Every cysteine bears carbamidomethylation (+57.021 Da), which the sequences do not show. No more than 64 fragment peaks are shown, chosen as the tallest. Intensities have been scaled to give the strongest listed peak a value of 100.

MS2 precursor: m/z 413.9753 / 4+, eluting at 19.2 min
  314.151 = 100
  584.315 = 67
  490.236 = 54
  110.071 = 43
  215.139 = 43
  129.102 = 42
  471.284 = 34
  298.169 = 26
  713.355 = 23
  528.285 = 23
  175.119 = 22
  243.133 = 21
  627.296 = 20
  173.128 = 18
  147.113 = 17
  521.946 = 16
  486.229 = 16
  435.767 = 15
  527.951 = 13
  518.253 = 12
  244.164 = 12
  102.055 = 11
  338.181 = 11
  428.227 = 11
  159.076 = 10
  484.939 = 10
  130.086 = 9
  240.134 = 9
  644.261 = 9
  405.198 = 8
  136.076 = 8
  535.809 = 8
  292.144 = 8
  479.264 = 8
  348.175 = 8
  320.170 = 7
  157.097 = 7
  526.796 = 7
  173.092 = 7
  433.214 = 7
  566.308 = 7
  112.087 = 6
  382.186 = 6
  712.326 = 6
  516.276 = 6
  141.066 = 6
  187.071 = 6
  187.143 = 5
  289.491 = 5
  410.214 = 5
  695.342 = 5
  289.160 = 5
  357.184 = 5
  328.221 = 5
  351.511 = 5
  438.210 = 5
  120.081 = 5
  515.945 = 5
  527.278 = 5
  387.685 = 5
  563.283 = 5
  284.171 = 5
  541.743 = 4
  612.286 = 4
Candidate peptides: {"AEREPEASQKPVRR": "secure"}
Mods: none; Calculated mass: 1651.8754 Da; Precursor error: -2.0 ppm; Cleavages seen: 9 of 13; From protein: Protein 4.1 (Epb41, P48193); Residues: 194-207; Organism: Mus musculus
Interpreted peaks:
mz,ion
471.284,y8^2+
528.285,y13^3+ M+1
175.119,y1
486.229,b4
435.767,y7^2+
527.951,y13^3+
102.055,immonium E
484.939,y12^3+
535.809,y9^2+
292.144,b5^2+
526.796,y9-18^2+
173.092,a2
112.087,immonium R-17
712.326,b6
357.184,b3
328.221,y5^2+

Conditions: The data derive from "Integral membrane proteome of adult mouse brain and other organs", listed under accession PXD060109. The biological material was derived from Mus musculus. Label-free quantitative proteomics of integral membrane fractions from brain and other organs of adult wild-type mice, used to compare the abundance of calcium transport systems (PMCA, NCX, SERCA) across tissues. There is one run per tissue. Conditions of this sample: genotype: wild type; material: spleen; extract: integral membrane fraction (carbonate-extracted); time: adult. The protein sample was treated with trypsin for digestion.